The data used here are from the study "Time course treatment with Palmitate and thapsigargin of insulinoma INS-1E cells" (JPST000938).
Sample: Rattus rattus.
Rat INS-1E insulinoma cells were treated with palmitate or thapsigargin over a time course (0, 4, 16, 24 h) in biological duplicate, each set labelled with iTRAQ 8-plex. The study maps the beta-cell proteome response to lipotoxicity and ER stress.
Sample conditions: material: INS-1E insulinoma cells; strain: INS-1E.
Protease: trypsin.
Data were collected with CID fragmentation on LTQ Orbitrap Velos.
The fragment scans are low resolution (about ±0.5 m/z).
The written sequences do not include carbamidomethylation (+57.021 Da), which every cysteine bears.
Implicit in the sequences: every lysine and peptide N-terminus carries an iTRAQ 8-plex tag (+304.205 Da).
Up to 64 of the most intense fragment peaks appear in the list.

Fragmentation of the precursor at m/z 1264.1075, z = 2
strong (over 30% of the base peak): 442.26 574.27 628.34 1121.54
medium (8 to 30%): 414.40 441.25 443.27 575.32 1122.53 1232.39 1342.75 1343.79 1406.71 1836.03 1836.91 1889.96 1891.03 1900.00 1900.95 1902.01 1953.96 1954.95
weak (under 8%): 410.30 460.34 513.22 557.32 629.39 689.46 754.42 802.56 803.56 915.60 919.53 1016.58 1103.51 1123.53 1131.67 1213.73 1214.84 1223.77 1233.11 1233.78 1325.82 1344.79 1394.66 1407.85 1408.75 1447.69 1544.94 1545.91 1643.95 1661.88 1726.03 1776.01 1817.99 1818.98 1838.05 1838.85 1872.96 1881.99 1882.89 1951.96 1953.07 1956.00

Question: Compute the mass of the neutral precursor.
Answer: The calculation (m/z − 1.00728) × 2 returns 2526.200 Da.

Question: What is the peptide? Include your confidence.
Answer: HADGSFSDEM(ox)NTILDNLATR (very high)

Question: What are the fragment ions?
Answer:
a1+ 414.40
b1+ 442.26
y4+ 460.34
b2+ 513.22
y5-NH3+ 557.32
y5+ 574.27
y5+ 13C 575.32
b3+ 628.34
b3+ 13C 629.39
y6+ 689.46
b5-H2O+ 754.42
y7+ 802.56
y8+ 915.60
b6+ 919.53
y9+ 1016.58
b8-H2O+ 1103.51
b8+ 1121.54
b8+ 13C 1122.53
y12+ 1406.71
y12+ 13C 1407.85
b14+ 1838.85
y17-H2O+ 1881.99
y17+ 1900.00
y17+ 13C 1900.95
b15+ 1953.96
b15+ 13C 1954.95

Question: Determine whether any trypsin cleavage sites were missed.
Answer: Count: 0.